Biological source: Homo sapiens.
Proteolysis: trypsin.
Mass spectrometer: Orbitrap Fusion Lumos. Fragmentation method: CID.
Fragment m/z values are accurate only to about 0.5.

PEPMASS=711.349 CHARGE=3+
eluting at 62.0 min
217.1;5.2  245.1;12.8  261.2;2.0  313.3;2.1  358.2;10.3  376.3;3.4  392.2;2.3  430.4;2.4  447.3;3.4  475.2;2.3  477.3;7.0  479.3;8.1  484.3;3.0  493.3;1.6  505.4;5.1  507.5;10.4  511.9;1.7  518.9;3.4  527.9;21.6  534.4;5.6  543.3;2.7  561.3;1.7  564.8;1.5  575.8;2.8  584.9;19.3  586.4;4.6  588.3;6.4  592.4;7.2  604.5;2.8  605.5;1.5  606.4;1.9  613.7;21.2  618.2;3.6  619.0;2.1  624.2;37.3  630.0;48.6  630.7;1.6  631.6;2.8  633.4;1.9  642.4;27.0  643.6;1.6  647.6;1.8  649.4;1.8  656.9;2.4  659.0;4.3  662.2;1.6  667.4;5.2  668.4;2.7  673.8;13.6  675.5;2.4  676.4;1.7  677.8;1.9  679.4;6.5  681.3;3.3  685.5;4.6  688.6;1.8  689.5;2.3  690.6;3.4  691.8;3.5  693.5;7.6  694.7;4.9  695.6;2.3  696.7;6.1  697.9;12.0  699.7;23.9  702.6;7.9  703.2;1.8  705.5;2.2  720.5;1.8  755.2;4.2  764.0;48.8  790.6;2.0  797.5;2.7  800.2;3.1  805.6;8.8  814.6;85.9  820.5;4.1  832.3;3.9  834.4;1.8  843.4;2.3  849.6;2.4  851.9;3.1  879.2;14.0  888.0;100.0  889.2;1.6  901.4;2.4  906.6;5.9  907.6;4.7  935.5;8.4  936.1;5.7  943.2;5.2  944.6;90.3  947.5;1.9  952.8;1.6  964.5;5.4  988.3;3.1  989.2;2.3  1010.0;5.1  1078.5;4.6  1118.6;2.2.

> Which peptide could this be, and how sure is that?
{"IMLFTNEDNPHGNDSAK[+229.1629]": "99%"}

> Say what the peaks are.
- y1, 376.3
- y2, 447.3
- y3, 534.4
- y6, 820.5
- y7++, 479.3
- y8++, 527.9
- y9++, 584.9
- y10++, 642.4
- y12++, 764.0
- y13++, 814.6
- y14++, 888.0
- y15++, 944.6
- y15+++, 630.0
- y16++, 1010.0
- y16+++, 673.8
- b2, 245.1
- b3, 358.2
- b4, 505.4
- b7, 849.6
- b8, 964.5
- b9, 1078.5
- b11++, 656.9
- b12++, 685.5
- b15++, 843.4
- y11-H2O++, 697.9
- y13-H2O++, 805.6
- y15-H2O++, 935.5
- y15-H2O+++, 624.2
- a2, 217.1
- b16++ or y14-H2O++, 879.2

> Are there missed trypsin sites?
No missed sites.

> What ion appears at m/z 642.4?
The peak at m/z 642.4 is the ion y10++, which here means the last 10 residues (DNPHGNDSAK), charge 2+.

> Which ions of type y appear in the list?
y1, y2, y3, y6, y7, y8, y9, y10, y12, y13, y14, y15 and y16.

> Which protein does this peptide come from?
X-ray repair cross-complementing protein 6 (XRCC6, P12956), residues 166 to 182.